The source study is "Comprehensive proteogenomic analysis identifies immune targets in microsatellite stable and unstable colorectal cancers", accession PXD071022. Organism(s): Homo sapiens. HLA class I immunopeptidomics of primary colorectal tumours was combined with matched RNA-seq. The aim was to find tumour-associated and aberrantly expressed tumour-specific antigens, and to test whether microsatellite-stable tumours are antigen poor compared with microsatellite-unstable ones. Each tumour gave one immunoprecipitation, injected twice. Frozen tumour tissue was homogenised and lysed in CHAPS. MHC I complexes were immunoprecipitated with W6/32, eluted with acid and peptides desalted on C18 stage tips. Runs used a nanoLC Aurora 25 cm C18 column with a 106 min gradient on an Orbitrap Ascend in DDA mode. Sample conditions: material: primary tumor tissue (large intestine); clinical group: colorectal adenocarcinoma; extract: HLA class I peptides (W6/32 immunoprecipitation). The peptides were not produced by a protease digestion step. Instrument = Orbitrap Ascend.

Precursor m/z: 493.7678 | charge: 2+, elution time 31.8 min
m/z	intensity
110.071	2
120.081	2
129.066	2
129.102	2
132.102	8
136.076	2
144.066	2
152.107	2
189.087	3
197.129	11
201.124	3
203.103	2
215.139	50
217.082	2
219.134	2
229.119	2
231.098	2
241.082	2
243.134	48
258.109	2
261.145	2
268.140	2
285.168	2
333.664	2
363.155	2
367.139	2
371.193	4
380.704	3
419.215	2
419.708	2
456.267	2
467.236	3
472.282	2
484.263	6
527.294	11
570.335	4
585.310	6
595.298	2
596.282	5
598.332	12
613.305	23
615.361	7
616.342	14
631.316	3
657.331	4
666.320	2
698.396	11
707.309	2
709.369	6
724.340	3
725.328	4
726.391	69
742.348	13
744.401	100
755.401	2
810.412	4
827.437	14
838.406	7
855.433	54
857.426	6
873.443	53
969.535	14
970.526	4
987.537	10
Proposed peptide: LEQRAQEL [0.99]
Modified residues: none
Chemical formula: C41H71N13O15
Precursor error: +1.8 ppm
Matched intensity: 74%
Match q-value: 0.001
Neutral mass: 985.521 Da
Order taken from the database: none
Peak identities:
110.071	2	?
120.081	2	?
129.066	2	?
129.102	2	?
132.102	8	y1
136.076	2	?
144.066	2	?
152.107	2	?
189.087	3	?
197.129	11	?
201.124	3	?
203.103	2	?
215.139	50	a2
217.082	2	?
219.134	2	?
229.119	2	?
231.098	2	?
241.082	2	?
243.134	48	b2
258.109	2	int. EQ
261.145	2	y2
268.140	2	?
285.168	2	int. QR
333.664	2	?
363.155	2	?
367.139	2	?
371.193	4	b3
380.704	3	?
419.215	2	b7-H2O(2+)
419.708	2	b7-NH3(2+)
456.267	2	?
467.236	3	?
472.282	2	?
484.263	6	int. QRAQ
527.294	11	b4
570.335	4	a5
585.310	6	?
595.298	2	?
596.282	5	?
598.332	12	b5
613.305	23	?
615.361	7	?
616.342	14	y5
631.316	3	?
657.331	4	?
666.320	2	?
698.396	11	a6
707.309	2	?
709.369	6	b6-NH3
724.340	3	?
725.328	4	?
726.391	69	b6
742.348	13	?
744.401	100	y6
755.401	2	?
810.412	4	?
827.437	14	a7
838.406	7	b7-NH3
855.433	54	b7
857.426	6	?
873.443	53	y7
969.535	14	?
970.526	4	?
987.537	10	?